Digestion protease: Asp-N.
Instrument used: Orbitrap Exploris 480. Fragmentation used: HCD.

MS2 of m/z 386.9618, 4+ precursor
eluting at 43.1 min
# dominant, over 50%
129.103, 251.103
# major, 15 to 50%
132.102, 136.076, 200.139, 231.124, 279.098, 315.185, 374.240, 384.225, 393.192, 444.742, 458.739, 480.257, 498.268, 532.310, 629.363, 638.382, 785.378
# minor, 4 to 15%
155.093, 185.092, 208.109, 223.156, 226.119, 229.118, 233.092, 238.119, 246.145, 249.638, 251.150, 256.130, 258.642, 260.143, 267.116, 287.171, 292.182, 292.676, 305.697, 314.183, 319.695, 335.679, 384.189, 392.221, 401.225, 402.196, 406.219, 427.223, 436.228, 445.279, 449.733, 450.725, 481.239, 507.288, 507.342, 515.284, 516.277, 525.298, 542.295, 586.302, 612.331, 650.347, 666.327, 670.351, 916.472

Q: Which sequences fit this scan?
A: DYMKKHIPSAKNL [confident]

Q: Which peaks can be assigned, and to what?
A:
* 132.102 = y1
* 136.076 = immonium Y
* 185.092 = internal PS
* 200.139 = internal AK
* 223.156 = internal HI-CO
* 229.118 = y2-NH3
* 238.119 = internal PSA-H2O
* 246.145 = y2
* 251.103 = a2
* 251.150 = internal HI
* 256.130 = internal PSA
* 260.143 = internal MK
* 279.098 = b2
* 287.171 = internal SAK
* 314.183 = internal AKN
* 315.185 = y6++
* 374.240 = y3
* 384.225 = internal PSAK
* 393.192 = b6-H2O++
* 402.196 = b6++
* 445.279 = y4
* 449.733 = b7-H2O++
* 458.739 = b7++
* 498.268 = internal PSAKN
* 507.342 = internal KKHI
* 515.284 = y5-NH3
* 525.298 = internal MKKH
* 532.310 = y5
* 586.302 = b10++
* 612.331 = y6-NH3
* 629.363 = y6
* 650.347 = b11++
* 666.327 = b5
* 785.378 = b6-H2O
* 916.472 = b7

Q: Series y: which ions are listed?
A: y1, y2, y3, y4, y5 and y6.